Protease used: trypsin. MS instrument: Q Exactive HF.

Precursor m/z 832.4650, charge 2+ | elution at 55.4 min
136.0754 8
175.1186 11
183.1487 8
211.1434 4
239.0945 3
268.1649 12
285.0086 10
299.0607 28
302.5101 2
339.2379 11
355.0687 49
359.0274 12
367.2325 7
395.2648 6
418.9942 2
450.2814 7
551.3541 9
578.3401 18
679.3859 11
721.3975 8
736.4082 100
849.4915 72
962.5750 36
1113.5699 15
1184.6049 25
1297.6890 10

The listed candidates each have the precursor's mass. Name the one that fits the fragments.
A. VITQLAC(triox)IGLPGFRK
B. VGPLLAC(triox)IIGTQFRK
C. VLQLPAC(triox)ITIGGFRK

B

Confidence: high, 90%
Fragment assignments: 450.2814: y3 | 578.3401: y4 | 679.3859: y5 | 736.4082: y6 | 849.4915: y7 | 962.5750: y8 | 1113.5699: y9 | 1184.6049: y10 | 1297.6890: y11 | 367.2325: b4 | 551.3541: b6 | 339.2379: a4 | 183.1487: PL-CO internal | 211.1434: PL internal | 268.1649: GPL internal | 395.2648: PLLA internal